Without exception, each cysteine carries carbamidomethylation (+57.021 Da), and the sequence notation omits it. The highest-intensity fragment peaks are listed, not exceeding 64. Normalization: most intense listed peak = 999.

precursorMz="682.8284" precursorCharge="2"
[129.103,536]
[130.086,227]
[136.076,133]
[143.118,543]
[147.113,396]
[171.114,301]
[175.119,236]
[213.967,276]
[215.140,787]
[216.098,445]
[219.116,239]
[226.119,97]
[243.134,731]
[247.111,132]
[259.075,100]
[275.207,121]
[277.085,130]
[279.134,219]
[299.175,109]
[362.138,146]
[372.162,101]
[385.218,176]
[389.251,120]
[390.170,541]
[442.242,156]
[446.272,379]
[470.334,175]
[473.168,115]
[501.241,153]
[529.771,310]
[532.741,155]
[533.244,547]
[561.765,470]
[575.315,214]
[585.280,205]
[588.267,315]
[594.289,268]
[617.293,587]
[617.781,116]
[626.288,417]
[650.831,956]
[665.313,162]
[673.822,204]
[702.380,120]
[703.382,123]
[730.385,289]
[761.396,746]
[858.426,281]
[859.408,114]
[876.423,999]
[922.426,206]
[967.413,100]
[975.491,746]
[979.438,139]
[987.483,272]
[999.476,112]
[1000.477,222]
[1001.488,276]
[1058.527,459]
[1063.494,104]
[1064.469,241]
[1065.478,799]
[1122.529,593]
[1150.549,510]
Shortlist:
  IEM[Oxidation]VDWEGNKK | 99%
PTMs: oxidation on M3
Formula: C59H93N15O20S
Matched intensity: 55%
Cleavages seen: 10 of 10
From protein: Fgg protein (fgg, Q7ZVG7)
Position in protein: 268-278
Residues the ladder does not order: none
Fragment assignments: 129.103 = y1-H2O+, 130.086 = y1-NH3+, 147.113 = y1+, 215.140 = a2+, 219.116 = int. M[Oxidation]V-CO, 243.134 = b2+, 247.111 = int. M[Oxidation]V, 259.075 = int. EM[Oxidation]-H2O, 275.207 = y2+, 277.085 = int. EM[Oxidation], 362.138 = int. M[Oxidation]VD, 372.162 = b3-H2O+, 389.251 = y3+, 390.170 = b3+, 446.272 = y4+, 529.771 = y9-CH4SO++, 561.765 = y9++, 575.315 = y5+, 594.289 = y10-CH4SO++, 617.781 = y10-NH3++, 626.288 = y10++, 650.831 = parent-CH4SO++, 673.822 = parent-H2O++, 761.396 = y6+, 876.423 = y7+, 975.491 = y8+, 1058.527 = y9-CH4SO+, 1122.529 = y9+

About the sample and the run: Sampled organism(s): Danio rerio. Conditions of this sample: material: gastrointestinal tract. Proteolysis was carried out with trypsin. Instrument: Q Exactive HF, HCD.